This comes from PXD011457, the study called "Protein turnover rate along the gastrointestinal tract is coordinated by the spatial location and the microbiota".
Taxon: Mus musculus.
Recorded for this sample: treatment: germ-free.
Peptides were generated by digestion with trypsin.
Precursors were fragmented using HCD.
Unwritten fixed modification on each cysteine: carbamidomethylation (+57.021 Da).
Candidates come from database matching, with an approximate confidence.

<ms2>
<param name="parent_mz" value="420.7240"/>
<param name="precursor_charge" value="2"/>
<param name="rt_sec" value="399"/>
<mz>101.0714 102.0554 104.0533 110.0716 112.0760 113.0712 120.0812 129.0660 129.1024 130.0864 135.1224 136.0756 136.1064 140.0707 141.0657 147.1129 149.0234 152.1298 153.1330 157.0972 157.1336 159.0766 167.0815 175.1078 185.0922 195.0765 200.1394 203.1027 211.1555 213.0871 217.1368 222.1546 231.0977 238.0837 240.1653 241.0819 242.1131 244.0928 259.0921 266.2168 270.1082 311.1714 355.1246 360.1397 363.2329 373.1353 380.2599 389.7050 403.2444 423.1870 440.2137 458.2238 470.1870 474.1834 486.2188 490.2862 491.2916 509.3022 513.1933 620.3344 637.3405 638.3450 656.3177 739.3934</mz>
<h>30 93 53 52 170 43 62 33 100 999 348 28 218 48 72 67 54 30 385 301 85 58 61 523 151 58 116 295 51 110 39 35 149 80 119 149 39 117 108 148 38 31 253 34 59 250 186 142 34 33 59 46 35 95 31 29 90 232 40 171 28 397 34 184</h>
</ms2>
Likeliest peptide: TTTPGETK[Label:13C(6)]
How sure: confident, 98%
PTMs: a heavy SILAC label on K8
Chemical formula: C28[13C]6H59N9O15
Theoretical neutral mass: 839.4332 Da
Mass error: +0.3 ppm
Explained intensity: 35%
Protein: Armadillo repeat-containing protein 1 (Armc1, Q9D7A8)
Protein positions: 93-100
Taxon: Mus musculus
Precursor neutral mass: 839.433 Da
Order not fixed by the main ion series: T3-G5, E6-T7
Fragment ions:
Imm-E 102.0554
y1-H2O 135.1224
y1-NH3 136.1064
y1 153.1330
a2 175.1078
b2-H2O 185.0922
b2 203.1027
b5-H2O 440.2137
b5 458.2238
y6-H2O 620.3344
y6 638.3450
y7 739.3934